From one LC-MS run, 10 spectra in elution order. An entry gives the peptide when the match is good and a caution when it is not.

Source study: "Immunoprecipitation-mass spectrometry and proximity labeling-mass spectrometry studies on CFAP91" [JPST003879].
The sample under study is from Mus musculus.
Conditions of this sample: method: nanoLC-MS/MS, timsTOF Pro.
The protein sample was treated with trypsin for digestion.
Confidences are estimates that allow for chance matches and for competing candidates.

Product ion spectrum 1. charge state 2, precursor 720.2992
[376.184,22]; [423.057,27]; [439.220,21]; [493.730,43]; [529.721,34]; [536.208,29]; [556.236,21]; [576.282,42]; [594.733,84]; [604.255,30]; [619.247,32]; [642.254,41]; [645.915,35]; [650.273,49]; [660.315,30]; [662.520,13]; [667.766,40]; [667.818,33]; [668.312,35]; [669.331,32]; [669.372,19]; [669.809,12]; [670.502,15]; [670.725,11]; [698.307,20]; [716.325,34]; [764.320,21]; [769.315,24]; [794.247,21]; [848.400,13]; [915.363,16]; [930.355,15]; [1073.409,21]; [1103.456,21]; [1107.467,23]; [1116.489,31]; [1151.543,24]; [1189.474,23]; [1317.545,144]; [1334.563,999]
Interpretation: unknown

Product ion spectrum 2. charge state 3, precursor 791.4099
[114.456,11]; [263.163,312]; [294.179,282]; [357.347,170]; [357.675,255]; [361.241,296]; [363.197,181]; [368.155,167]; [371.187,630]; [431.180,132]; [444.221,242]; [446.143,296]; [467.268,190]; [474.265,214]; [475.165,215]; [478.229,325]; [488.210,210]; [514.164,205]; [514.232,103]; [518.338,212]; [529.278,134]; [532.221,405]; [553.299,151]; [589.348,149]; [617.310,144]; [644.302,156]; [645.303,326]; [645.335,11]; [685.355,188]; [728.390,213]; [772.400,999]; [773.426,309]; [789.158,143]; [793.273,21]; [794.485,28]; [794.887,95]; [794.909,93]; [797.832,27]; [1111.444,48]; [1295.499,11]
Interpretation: no reliable match

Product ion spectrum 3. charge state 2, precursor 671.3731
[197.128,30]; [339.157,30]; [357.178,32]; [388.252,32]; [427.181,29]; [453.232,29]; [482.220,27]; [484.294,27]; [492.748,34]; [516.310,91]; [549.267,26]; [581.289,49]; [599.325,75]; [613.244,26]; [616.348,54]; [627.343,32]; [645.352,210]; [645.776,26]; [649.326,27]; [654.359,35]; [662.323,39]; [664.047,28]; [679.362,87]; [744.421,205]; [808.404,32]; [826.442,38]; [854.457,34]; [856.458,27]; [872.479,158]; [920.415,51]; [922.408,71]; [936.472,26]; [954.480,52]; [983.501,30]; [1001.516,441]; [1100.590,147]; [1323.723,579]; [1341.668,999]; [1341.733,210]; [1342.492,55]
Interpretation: QLVEQVEQIQK, probability 99%
Calculated mass: 1340.7300 Da; Precursor mass error: +1.2 ppm; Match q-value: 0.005; Source protein: Transmembrane emp24 domain-containing protein 9 (Tmed9, Q99KF1); Location: 170-180
Fragment matches:
y(8)	1001.52
y(5)	645.35
prec	1341.73
y(6)	744.42
y(7)	872.48
y(9)	1100.59
y(4)	516.31
b(6)-H2O	679.36
b(8)	954.48
b(5)-NH3	581.29
y(7)-H2O	854.46
y(8)-NH3++	492.75
b(7)-H2O	808.40
y(5)-H2O	627.34
y(3)	388.25
y(8)-H2O	983.50
b(4)-NH3	453.23
b(8)-H2O	936.47

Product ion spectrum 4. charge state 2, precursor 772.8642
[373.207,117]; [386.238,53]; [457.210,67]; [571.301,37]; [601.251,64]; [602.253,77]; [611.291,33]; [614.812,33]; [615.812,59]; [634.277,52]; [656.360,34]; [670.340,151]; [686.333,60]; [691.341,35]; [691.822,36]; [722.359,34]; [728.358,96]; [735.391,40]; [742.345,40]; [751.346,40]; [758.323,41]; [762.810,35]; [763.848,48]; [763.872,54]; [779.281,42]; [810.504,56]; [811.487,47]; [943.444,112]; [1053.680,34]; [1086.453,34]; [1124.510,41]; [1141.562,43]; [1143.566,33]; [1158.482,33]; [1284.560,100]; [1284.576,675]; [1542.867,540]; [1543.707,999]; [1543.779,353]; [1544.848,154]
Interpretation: LFPTDSQEAVM(+15.99)YK, probability 60%
Fragment matches:
y(11)	1284.58
y(3)	457.21
prec-H2O++	763.87
y(11)-NH3++	634.28

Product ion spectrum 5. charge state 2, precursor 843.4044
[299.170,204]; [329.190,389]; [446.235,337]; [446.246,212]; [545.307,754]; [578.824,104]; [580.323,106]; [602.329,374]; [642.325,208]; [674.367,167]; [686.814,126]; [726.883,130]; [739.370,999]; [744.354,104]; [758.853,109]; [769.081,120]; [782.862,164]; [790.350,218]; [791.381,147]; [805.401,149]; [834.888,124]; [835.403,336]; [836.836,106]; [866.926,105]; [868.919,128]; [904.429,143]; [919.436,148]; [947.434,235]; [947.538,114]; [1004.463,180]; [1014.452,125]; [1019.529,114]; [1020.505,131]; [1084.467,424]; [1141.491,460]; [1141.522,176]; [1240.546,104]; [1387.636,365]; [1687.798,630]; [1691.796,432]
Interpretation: no confident match

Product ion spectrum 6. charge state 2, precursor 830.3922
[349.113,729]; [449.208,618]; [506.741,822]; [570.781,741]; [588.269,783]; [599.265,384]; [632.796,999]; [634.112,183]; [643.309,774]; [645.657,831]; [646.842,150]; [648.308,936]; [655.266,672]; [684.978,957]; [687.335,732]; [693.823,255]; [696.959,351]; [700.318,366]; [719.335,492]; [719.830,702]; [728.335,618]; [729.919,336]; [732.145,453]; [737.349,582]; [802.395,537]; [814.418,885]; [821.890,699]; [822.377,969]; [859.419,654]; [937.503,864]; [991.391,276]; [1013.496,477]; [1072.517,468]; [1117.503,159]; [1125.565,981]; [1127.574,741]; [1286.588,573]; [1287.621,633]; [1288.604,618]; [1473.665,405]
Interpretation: ATLQEGHQFLC(+57.02)STPA, probability 70%
Fragment matches:
b(10)	1125.57
y(6)	648.31
b(9)++	506.74
b(11)++	643.31
internal C(+57.02)ST	349.11
prec-NH3++	821.89
b(13)-H2O++	728.34
b(7)	737.35
b(7)-H2O	719.34
b(13)	1473.67
y(10)	1117.50

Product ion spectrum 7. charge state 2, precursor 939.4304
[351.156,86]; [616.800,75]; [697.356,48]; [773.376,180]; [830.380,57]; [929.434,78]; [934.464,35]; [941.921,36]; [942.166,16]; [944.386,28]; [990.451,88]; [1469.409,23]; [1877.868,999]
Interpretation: no reliable match

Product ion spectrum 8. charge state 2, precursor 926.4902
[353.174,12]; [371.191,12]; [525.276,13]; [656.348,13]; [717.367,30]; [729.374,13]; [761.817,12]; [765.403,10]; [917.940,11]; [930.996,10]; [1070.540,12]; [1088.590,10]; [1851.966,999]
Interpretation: unknown

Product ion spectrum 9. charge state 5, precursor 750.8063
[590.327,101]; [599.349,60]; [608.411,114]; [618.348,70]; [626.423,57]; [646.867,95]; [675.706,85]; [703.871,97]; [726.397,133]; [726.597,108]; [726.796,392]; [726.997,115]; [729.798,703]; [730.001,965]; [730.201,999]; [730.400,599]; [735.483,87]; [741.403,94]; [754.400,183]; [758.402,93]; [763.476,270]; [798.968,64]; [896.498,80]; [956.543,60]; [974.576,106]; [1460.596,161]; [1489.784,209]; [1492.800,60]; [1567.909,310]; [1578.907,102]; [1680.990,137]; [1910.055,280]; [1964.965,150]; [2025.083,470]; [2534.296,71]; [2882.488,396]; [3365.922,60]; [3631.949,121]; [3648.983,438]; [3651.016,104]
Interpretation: no confident match

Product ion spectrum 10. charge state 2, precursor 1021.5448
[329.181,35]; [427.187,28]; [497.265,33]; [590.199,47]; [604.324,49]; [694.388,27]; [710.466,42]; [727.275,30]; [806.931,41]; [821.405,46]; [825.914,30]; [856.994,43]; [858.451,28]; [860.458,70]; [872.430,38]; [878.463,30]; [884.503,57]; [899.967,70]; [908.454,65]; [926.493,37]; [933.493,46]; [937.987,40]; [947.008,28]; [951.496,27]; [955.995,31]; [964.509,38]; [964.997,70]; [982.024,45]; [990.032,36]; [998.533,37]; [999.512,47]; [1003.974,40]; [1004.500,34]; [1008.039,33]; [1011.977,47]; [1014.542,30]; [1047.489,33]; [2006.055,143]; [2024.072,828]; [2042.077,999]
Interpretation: no peptide assigned